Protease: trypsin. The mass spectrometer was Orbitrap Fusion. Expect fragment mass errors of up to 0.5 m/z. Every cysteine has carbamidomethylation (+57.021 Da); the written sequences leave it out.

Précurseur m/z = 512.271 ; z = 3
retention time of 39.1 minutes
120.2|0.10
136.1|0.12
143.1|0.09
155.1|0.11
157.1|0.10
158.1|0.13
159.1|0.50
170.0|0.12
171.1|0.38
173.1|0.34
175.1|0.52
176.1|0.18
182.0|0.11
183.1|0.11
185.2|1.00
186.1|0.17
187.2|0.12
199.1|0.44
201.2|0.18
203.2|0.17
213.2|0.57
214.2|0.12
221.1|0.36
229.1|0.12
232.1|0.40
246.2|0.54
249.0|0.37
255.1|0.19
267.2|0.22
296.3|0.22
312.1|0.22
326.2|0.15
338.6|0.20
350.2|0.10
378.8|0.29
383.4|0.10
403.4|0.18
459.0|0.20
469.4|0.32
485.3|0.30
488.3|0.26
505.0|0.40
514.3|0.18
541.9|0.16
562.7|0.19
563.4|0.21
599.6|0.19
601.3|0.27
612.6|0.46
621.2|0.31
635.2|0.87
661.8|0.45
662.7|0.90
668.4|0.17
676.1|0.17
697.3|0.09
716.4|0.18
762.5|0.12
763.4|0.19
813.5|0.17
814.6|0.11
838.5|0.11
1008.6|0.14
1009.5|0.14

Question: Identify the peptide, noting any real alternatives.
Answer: EHADRIPDIIEAR (prob. 99%)

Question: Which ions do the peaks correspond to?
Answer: {"157.1": "y(1)-18", "158.1": "y(1)-17", "175.1": "y(1)", "229.1": "y(2)-17", "246.2": "y(2)", "267.2": "b(2)", "469.4": "y(12)^3+", "488.3": "y(4)", "541.9": "y(9)^2+", "599.6": "y(10)^2+", "601.3": "y(5)", "635.2": "y(11)^2+", "716.4": "y(6)", "813.5": "y(7)", "814.6": "y(7) iso1"}